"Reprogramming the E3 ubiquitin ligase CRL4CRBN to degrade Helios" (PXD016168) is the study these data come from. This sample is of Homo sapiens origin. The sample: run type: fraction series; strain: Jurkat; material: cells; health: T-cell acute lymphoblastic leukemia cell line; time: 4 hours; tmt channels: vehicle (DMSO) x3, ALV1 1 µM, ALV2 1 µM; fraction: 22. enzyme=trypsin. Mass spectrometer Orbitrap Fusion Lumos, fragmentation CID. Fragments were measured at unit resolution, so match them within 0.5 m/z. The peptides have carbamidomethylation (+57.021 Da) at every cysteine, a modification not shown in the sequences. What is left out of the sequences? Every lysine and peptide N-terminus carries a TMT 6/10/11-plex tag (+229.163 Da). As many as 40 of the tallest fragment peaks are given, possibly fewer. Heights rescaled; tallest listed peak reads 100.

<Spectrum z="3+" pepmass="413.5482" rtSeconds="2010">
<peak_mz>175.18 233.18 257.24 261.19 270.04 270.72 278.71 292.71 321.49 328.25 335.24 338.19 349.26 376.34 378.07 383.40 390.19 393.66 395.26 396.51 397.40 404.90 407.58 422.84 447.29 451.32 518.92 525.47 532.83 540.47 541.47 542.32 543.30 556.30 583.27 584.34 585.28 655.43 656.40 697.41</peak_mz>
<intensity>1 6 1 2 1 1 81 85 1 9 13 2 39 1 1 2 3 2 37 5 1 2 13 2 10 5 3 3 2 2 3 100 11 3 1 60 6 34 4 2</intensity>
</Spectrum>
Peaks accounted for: 395.26 is y(3) +GYR; 542.32 is y(4) +F; 655.43 is y(5) +L; 328.25 is y(5)++; 390.19 is b(1) +C; 447.29 is b(2) +G; 584.34 is b(3) +H; 292.71 is b(3)++; 697.41 is b(4) +L; 349.26 is b(4)++; 451.32 is b(6)++ +FG; 532.83 is b(7)++ +Y; 556.30 is a(3); 407.58 is parent-H2O+++; 543.30 is y(4) M+1; 585.28 is b(3) M+1; 656.40 is y(5) M+1
Top candidate: CGHLFGYR
Confidence: high, 99%
Molecular formula: C53[13C]4H84N15[15N]O13S; Calculated monoisotopic mass: 1237.6229 Da; Observed mass: 1237.623 Da; Order taken from the database: none